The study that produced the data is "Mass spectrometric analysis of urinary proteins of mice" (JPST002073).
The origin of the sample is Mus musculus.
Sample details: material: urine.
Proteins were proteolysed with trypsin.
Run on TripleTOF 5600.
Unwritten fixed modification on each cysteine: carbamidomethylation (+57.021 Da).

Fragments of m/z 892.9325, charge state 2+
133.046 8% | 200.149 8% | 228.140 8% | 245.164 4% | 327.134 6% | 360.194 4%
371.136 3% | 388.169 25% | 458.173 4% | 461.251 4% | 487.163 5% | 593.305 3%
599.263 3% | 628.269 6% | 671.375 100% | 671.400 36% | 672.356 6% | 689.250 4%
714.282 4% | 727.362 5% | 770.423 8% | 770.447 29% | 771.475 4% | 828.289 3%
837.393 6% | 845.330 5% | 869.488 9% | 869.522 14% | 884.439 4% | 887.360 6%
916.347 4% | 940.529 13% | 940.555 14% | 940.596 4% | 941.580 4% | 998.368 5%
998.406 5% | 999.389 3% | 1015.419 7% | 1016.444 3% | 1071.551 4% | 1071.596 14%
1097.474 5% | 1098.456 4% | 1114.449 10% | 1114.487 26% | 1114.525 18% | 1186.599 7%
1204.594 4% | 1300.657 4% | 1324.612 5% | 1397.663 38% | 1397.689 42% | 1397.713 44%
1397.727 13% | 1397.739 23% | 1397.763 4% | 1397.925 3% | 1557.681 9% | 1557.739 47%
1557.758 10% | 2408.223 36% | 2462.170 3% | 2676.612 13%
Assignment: NICPNDMAVVPITANR
Estimated confidence: almost certain, 99%
Modified residues: only the fixed ones; Formula: C74H125N23O24S2; Calculated monoisotopic mass: 1783.8709 Da; Mass error: -11.5 ppm; Explained intensity: 39%; Bonds covered: 11 of 15; Protein: Prolactin-inducible protein homolog (Pip, P02816); Location: 121-136; Species: Mus musculus; Stretches of unproven order: N1-I2, P11-I12, A14-R16
Peak assignments: 360.194 (y3), 371.136 (b3-NH3), 388.169 (b3), 458.173 (int. PNDM), 461.251 (y4), 487.163 (int. CPND), 599.263 (b5), 671.375 (y6), 714.282 (b6), 770.447 (y7), 828.289 (b7-NH3), 845.330 (b7), 869.522 (y8), 884.439 (precursor-NH3++), 916.347 (b8), 940.555 (y9), 998.406 (b9-NH3), 1015.419 (b9), 1071.596 (y10), 1097.474 (b10-NH3), 1114.487 (b10), 1300.657 (y12), 1397.727 (y13), 1557.758 (y14)